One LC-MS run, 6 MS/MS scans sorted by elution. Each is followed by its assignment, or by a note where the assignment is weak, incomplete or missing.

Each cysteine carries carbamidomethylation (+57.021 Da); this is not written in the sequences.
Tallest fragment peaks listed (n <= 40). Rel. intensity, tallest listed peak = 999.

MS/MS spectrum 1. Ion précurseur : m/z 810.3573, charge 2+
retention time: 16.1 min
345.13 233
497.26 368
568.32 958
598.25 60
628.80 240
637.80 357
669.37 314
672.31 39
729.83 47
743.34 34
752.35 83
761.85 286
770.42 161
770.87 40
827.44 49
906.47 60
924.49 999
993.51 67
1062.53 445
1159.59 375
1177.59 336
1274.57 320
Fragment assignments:
- y9, 924.49
- y5, 568.32
- y10-H3PO4 2+, 497.26
- y12-H3PO4, 1177.59
- y6, 669.37
- y7, 770.42
- y10-H3PO4, 993.51
- y9-H2O, 906.47
- b6-H3PO4, 598.25
- y8, 827.44
Proposed peptide: TQDPSS[+79.9663]PGTTPPQAR, confident, 98%

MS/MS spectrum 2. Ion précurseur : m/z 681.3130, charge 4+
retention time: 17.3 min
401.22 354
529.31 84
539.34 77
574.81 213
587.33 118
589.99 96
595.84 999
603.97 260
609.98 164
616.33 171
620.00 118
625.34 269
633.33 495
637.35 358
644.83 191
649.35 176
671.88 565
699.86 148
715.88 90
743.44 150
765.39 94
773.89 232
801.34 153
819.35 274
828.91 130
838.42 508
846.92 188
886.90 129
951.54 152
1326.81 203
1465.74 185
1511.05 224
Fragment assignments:
- y3, 401.22
- b8, 819.35
- y11-H3PO4 2+, 625.34
- y10-H3PO4 2+, 574.81
- y15-H3PO4 2+, 846.92
- b8-H2O, 801.34
- y8, 951.54
- y6, 743.44
- y15-H2O 2+, 886.90
- y4, 529.31
Proposed peptide: SEKNEGSSIEDAQTS[+79.9663]QHATLKPER, leaning, 80%; SEKNEGSSIEDAQT[+79.9663]SQHATLKPER, doubtful, 10%
Too few site-determining ions to place the modification firmly.

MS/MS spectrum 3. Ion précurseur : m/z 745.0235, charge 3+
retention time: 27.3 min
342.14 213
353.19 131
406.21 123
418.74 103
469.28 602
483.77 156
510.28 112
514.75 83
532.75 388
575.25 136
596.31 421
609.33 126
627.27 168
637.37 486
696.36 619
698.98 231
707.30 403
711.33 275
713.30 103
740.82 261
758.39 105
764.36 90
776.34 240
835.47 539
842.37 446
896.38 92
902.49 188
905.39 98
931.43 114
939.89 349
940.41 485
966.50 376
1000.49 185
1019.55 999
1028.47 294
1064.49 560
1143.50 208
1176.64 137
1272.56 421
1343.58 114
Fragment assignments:
- y10, 1019.55
- y4, 469.28
- y8, 835.47
- y6, 637.37
- b8, 711.33
- y10 2+, 510.28
- b9-H2O, 764.36
Proposed peptide: ESAAPASPAPS[+79.9663]PAPSPTPAPPQK, tentative, 45%; ESAAPAS[+79.9663]PAPSPAPSPTPAPPQK, doubtful, 15%
Too few site-determining ions to place the modification firmly.

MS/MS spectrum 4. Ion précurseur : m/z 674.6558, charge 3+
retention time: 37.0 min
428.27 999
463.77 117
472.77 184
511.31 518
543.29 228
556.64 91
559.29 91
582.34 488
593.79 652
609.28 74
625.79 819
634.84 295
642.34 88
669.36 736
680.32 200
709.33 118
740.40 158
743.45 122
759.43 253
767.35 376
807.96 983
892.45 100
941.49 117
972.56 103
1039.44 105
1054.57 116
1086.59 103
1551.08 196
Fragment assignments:
- y4, 428.27
- y16-H3PO4 2+, 807.96
- y7-H3PO4, 669.36
- y5-H3PO4, 511.31
- y6-H3PO4, 582.34
- y7, 767.35
- y15-H3PO4 2+, 759.43
- y6, 680.32
- y8-H3PO4, 740.40
- y10-H3PO4, 941.49
- y11-H3PO4, 1054.57
- b10-H3PO4, 972.56
- y5, 609.28
Proposed peptide: AAS[+79.9663]PPRPLLSNASAT[+79.9663]PVGR, confident, 99%

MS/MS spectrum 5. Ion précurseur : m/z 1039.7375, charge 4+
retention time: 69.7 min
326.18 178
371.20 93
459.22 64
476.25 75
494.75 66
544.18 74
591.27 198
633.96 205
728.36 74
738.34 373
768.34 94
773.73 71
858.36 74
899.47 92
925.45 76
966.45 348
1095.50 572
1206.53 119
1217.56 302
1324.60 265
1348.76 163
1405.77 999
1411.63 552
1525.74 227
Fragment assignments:
- y9, 1095.50
- y12, 1411.63
- y6, 738.34
- y8, 966.45
- y11, 1324.60
- y5, 591.27
- y10-NH3, 1206.53
- y16 2+, 925.45
- y4, 476.25
- y4-NH3, 459.22
Proposed peptide: EQLSAQELMESGLQIQKS[+79.9663]PEPEVLSTQEDLFDQSNK, tentative, 40%; EQLSAQELMES[+79.9663]GLQIQKSPEPEVLSTQEDLFDQSNK, doubtful, 10%; EQLS[+79.9663]AQELMESGLQIQKSPEPEVLSTQEDLFDQSNK, doubtful, 10%
Too few site-determining ions to place the modification firmly.

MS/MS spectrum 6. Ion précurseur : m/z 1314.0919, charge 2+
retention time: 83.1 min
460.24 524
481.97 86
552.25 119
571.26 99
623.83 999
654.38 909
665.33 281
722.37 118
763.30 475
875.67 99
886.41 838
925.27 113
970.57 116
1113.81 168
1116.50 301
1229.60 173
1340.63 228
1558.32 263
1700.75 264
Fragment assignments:
- y8, 886.41
- y4, 460.24
- b7-NH3, 763.30
- y10, 1116.50
- y12-NH3, 1340.63
- y11, 1229.60
- y5-H2O, 571.26
Proposed peptide: QGSS[+79.9663]LNLFEDVQITEPEAEPESK, doubtful, 30%; QGS[+79.9663]SLNLFEDVQITEPEAEPESK, doubtful, 30%
Too few site-determining ions to place the modification firmly.

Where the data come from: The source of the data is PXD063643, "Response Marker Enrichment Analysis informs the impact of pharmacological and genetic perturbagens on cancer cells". The biological material was derived from Homo sapiens. This study builds and validates an enrichment method, Response Marker Enrichment Analysis, for inferring the effects of drugs on cancer cells from proteomics data. In this phosphoproteomics set, three acute myeloid leukaemia cell lines (P31/FUJ, MV4-11, HL-60) were treated with cytarabine for 2, 6 or 24 hours or left as controls, in triplicate, to build compound activity marker signatures. Sample details: strain: MV4-11; material: acute myeloid leukaemia cell line cells; health: acute myeloid leukaemia; extract: phosphopeptide enrichment (TiO2). Proteolysis: trypsin. The spectra were recorded on Q Exactive.